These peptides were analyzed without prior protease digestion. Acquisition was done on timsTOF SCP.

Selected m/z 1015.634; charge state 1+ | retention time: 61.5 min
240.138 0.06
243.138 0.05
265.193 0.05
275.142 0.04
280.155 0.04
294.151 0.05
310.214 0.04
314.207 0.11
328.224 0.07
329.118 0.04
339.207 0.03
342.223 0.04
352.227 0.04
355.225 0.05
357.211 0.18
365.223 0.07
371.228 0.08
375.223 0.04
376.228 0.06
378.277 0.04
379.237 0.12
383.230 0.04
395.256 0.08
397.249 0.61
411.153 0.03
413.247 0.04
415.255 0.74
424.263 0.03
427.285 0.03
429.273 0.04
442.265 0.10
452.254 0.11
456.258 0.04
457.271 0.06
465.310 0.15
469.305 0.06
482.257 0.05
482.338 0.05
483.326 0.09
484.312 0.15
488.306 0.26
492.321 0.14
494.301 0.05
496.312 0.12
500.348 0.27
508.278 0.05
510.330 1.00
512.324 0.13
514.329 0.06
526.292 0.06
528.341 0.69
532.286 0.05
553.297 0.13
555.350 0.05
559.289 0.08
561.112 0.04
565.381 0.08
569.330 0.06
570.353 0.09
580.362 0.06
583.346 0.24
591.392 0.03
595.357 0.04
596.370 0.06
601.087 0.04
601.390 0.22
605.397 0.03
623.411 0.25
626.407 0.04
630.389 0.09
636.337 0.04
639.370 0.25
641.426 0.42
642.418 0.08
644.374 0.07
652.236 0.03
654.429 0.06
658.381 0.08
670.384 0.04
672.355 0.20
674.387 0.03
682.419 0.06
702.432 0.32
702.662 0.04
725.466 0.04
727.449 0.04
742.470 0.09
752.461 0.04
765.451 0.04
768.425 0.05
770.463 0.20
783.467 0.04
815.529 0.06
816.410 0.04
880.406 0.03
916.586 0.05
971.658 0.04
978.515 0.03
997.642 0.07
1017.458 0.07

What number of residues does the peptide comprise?
It has 9 residues.

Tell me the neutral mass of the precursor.
Mass (neutral) 1014.627 Da, computed as (m/z − 1.00728) × 1.

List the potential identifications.
SLITLIEKV
Confidence: very strong
Lower-ranked matches: n/a

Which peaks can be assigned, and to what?
b5-H2O	510.33
b4	415.26
b5	528.34
b4-H2O	397.25
b6	641.43
y6	702.43
a5	500.35
y4	488.31
b6-H2O	623.41
y5	601.39
b7	770.46
y3-H2O	357.21
int(LIEK)	484.31
b3	314.21
a7	742.47
int(IEK)	371.23
int(LIT)	328.22
y7	815.53
int(TLIE)	457.27
int(IE)	243.14
b7-H2O	752.46
int(LIT-H2O)	310.21
y3	375.22

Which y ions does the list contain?
y3, y4, y5, y6 and y7.

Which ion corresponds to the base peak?
m/z: 510.330 | Ion: b5-H2O | Description: the first 5 residues (SLITL), charge 1+ after loss of water